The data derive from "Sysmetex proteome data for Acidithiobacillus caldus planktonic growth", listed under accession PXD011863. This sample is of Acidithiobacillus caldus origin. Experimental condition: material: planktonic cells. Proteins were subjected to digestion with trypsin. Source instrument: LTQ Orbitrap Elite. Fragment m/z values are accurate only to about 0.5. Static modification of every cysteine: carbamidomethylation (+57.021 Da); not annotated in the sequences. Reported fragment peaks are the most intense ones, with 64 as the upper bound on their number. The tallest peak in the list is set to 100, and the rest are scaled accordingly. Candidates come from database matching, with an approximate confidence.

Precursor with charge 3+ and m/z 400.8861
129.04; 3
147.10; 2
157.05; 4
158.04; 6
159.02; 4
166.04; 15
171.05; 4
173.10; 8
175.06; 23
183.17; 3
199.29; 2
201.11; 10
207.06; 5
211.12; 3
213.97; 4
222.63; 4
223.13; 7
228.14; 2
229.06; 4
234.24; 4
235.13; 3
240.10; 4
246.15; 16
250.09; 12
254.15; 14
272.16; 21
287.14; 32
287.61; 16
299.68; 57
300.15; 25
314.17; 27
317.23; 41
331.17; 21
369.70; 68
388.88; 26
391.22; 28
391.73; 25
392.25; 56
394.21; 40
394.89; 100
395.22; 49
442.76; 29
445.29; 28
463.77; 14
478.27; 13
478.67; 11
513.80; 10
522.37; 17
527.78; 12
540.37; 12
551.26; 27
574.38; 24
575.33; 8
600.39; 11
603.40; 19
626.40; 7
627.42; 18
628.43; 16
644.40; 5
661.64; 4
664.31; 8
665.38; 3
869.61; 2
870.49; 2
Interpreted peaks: 175.06 y1 +R, 246.15 y2 +A, 317.23 y3 +A, 445.29 y4 +Q, 223.13 y4++, 574.38 y5 +E, 287.61 y5++, 331.17 y6++ +S, 540.37 b5, 627.42 b6 +S, 314.17 b6++, 442.76 b8++ +EQ, 478.27 b9++ +A, 157.05 y1-H2O, 228.14 y2-H2O, 522.37 b5-H2O, 369.70 b7-H2O++, 513.80 b10++ or y10-H2O++, 394.89 p-H2O+++, 575.33 y5 13C
Match: RLAQASEQAAR
Estimated confidence: 99%
Competing matches: none found
Calculated monoisotopic mass: 1199.6371 Da; Precursor error: -0.5 ppm; Intensity explained: 44%; Cleavages seen: 6 of 10; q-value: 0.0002; Measured neutral mass: 1199.636 Da; Residues whose order the peaks leave open: R1-A5